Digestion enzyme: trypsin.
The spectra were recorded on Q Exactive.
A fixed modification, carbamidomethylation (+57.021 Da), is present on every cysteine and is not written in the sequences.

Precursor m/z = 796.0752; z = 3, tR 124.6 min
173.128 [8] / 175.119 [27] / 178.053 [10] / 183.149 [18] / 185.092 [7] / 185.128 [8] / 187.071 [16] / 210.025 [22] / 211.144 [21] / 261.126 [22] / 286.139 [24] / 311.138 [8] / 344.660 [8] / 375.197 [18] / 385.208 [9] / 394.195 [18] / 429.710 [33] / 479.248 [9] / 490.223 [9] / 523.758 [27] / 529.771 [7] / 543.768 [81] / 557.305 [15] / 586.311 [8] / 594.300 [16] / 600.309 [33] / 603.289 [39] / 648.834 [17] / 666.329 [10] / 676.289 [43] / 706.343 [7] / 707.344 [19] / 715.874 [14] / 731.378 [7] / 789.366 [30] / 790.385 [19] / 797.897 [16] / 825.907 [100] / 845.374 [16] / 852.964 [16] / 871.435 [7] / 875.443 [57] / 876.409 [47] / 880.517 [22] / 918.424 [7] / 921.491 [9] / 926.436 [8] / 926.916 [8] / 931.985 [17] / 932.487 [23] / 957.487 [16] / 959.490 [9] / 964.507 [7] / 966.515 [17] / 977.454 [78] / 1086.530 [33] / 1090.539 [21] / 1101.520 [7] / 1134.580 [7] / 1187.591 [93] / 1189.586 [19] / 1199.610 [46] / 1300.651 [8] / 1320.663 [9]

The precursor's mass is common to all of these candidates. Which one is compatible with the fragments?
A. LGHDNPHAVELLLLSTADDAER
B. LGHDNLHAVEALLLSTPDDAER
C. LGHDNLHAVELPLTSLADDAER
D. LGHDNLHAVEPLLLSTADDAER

C - LGHDNLHAVELPLTSLADDAER.

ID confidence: 99%
Peaks accounted for:
y(11)+	1187.591
b(10)++	543.768
y(9)+	977.454
y(8)+	876.409
b(11)+	1199.610
y(6)+	676.289
b(11)++	600.309
b(8)++	429.710
b(10)+	1086.530
y(7)+	789.366
y(1)+	175.119
y(10)+	1090.539
internal-LP	211.144
precursor-NH3+++	790.385
internal-LP-CO	183.149
y(3)+	375.197
b(7)++	394.195
b(12)++	648.834
y(11)++	594.300
b(9)+	957.487
internal-AD	187.071
b(9)++	479.248
y(4)+	490.223
internal-LA	185.128
y(12)+	1300.651